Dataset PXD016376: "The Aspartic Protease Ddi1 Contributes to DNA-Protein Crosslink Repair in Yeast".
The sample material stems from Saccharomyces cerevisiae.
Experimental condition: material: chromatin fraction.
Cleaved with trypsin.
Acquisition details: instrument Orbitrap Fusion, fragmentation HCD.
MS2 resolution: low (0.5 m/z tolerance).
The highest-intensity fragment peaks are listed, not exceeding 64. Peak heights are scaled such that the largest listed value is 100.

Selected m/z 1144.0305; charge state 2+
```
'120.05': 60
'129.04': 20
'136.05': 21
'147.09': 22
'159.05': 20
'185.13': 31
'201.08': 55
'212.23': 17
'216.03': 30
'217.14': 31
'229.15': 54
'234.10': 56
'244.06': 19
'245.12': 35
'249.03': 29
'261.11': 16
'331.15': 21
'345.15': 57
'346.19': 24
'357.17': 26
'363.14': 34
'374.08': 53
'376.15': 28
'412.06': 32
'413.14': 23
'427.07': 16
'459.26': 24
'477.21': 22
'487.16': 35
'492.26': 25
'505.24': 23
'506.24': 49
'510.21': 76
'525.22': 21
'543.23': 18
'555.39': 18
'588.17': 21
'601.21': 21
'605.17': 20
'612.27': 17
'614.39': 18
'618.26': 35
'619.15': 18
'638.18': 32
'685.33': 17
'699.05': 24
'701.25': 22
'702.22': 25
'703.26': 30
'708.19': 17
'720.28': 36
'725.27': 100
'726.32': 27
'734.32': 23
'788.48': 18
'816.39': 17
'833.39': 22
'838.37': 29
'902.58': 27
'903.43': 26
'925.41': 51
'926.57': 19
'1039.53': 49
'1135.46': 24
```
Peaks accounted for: 147.09 y1 +K, 234.10 y2 +S, 363.14 y3 +E, 510.21 y4 +F, 638.18 y5 +Q, 725.27 y6 +S, 838.37 y7 +L, 925.41 y8 +S, 1039.53 y9 +N, 229.15 b2 +DL, 376.15 b3 +F, 477.21 b4 +T, 720.28 b6 +NE, 833.39 b7 +L, 129.04 y1-18, 345.15 y3-18, 492.26 y4-18, 459.26 b4-18, 702.22 b6-18, 703.26 b6-17, 816.39 b7-17, 201.08 a2, 120.05 imm(F), 159.05 imm(W), 726.32 y6 iso1, 926.57 y8 iso1
Match: DLFTNELNDWNSLSQFESK [99%]
Chemical formula: C101H147N25O36; Calculated monoisotopic mass: 2286.0441 Da; Precursor mass error: +1.0 ppm; Matched intensity: 51%; Organism: Saccharomyces cerevisiae